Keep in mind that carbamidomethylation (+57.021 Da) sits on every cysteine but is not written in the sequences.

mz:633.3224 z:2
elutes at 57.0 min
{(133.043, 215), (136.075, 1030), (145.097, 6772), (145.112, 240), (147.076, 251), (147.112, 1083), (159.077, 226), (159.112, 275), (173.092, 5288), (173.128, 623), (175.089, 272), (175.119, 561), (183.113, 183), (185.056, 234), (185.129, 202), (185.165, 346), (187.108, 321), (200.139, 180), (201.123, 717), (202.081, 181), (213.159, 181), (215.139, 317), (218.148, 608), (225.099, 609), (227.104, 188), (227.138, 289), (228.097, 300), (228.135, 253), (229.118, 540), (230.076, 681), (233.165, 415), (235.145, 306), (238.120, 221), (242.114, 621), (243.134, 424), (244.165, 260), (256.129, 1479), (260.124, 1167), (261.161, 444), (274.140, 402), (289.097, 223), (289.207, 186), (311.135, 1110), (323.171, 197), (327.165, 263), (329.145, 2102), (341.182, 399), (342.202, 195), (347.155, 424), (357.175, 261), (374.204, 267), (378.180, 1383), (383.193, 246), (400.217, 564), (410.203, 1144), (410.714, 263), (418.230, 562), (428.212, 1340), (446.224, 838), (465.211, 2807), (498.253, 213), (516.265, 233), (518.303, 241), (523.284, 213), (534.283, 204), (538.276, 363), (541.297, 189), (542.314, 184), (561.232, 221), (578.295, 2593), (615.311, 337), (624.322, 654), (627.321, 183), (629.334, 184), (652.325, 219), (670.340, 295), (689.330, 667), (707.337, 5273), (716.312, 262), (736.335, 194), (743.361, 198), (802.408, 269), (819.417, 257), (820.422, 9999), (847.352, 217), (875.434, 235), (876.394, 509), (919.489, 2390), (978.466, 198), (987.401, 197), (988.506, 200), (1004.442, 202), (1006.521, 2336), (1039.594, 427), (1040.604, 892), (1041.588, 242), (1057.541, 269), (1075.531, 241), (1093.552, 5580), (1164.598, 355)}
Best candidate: TASSVIELSCAK (99%)
PTMs: only the fixed ones
Precursor mass error: -2.4 ppm
Share of listed intensity explained: 75%
Bonds covered: 11 of 11
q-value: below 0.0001
Protein: Cation-independent mannose-6-phosphate receptor (Igf2r, A0A8C2MX50)
Residues: 2088-2099
Identified fragments:
147.112,y1
218.148,y2
378.180,y3
465.211,y4
578.295,y5
707.337,y6
820.422,y7
410.714,y7^2
919.489,y8
1006.521,y9
1093.552,y10
1164.598,y11
173.092,b2
260.124,b3
347.155,b4
446.224,b5
200.139,y2-18
201.123,y2-17
689.330,y6-18
802.408,y7-18
988.506,y9-18
538.276,y10-18^2
242.114,b3-18
329.145,b4-18
428.212,b5-18
541.297,b6-18
670.340,b7-18
145.097,a2
418.230,a5
624.322,prec-18^2
159.077,internal AS
159.112,internal SV-28
185.165,internal VI-28
187.108,internal SV
213.159,internal VI
215.139,internal IE-28
243.134,internal IE
256.129,internal SSV-18
274.140,internal SSV
342.202,internal VIE
133.043,immonium C(cam)

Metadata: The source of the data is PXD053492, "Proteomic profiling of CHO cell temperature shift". Species sampled: Cricetulus griseus. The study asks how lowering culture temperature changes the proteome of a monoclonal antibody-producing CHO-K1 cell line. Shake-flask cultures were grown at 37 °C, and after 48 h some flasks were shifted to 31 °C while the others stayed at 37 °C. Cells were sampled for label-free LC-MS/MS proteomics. Conditions of this sample: strain: CHO-K1 (monoclonal antibody producing); material: cells; medium: SFM-II; treatment: 37 °C (no shift). Digestion: trypsin. Note that the data were acquired on Orbitrap Eclipse with HCD fragmentation.